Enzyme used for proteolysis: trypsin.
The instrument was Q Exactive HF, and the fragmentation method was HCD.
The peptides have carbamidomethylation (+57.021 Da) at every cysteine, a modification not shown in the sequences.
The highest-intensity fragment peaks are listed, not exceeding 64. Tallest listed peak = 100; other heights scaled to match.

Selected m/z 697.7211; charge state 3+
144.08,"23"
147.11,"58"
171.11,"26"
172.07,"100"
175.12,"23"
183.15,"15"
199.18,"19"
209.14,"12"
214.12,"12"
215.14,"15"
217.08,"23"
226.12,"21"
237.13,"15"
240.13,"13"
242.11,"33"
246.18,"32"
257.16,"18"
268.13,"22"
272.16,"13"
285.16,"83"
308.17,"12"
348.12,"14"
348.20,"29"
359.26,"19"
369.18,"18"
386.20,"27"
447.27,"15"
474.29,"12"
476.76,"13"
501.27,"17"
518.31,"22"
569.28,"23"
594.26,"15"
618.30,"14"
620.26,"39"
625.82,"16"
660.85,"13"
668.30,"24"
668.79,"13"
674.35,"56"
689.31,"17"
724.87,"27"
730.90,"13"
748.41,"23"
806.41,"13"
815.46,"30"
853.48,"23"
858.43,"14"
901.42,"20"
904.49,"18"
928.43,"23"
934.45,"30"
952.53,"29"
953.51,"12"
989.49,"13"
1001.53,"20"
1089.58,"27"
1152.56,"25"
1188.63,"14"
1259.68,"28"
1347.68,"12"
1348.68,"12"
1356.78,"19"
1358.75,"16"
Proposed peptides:
  NGLTPLHVAVHHNNLDIVK - almost certain
Elemental formula: C93H151N29O26; Monoisotopic mass: 2090.1385 Da; Precursor mass error: +1.4 ppm; Share of listed intensity explained: 54%
Peaks accounted for:
ion	m/z
a2	144.08
y1	147.11
int GL	171.11
b2	172.07
int HV-CO	209.14
int LT	215.14
int HV	237.13
y2	246.18
a3	257.16
b3-NH3	268.13
int GLT	272.16
b3	285.16
int HVA	308.17
int PLH	348.20
y3	359.26
b4-NH3	369.18
b4	386.20
int PLHV	447.27
y4	474.29
y8 2+	476.76
int PLHVA	518.31
y13 2+	748.41
y7	815.46
y15 2+	853.48
b16-NH3 2+	858.43
y8	952.53
y9	1089.58
y10	1188.63
y11	1259.68
y12	1358.75